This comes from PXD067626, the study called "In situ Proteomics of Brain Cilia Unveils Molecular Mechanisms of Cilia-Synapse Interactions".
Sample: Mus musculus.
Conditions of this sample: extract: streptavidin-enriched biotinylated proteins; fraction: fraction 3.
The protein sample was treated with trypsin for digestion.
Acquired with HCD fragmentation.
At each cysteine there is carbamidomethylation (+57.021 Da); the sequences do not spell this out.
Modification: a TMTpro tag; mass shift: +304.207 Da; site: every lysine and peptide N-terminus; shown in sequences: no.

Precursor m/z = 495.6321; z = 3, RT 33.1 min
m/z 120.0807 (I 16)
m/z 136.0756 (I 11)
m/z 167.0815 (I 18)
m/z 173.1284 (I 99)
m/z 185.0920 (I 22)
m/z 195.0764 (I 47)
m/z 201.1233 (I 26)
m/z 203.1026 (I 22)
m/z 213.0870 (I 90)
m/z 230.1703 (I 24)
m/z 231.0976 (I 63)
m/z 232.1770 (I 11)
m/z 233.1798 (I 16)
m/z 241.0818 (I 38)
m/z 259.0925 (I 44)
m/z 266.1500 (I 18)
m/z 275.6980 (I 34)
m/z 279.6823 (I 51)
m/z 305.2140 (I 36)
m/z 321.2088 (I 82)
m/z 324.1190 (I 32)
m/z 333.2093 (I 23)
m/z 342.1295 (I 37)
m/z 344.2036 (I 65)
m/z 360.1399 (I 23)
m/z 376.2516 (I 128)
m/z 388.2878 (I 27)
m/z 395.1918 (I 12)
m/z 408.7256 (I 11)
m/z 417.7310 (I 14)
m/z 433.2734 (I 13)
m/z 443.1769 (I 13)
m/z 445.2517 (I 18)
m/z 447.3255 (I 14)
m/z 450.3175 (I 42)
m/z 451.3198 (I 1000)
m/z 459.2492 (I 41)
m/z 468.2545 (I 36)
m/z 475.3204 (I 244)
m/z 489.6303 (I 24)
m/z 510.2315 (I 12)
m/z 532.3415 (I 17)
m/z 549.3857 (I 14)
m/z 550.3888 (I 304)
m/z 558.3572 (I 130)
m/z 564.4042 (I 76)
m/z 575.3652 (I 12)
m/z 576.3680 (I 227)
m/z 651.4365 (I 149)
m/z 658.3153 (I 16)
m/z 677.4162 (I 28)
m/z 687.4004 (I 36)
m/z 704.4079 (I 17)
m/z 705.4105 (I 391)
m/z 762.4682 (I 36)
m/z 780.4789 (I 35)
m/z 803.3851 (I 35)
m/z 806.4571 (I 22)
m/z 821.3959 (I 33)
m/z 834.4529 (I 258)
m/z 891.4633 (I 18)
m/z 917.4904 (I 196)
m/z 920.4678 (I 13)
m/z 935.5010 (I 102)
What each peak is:
173.1284: int. VT-CO
201.1233: int. VT
203.1026: int. TE-CO
213.0870: int. TE-H2O
231.0976: int. TE
241.0818: int. EE-H2O
259.0925: int. EE
275.6980: y2++
305.2140: cleaved tag
342.1295: int. TEE-H2O
360.1399: int. TEE
376.2516: b1+
447.3255: a2+
451.3198: y1+
475.3204: b2+
489.6303: precursor-H2O+++
550.3888: y2+
558.3572: b3-H2O+
576.3680: b3+
651.4365: y3+
677.4162: a4+
687.4004: b4-H2O+
705.4105: b4+
762.4682: y4-H2O+
780.4789: y4+
806.4571: a5+
834.4529: b5+
917.4904: b6-H2O+
935.5010: b6+
Candidate: AVTEETVK
Assignment confidence: almost certain, 99%
Modifications: only the fixed ones
Molecular formula: C53[13C]14H115N11[15N]4O21
Monoisotopic mass: 1483.8743 Da
Mass error: +0.1 ppm
Backbone bonds with an ion: 7 of 7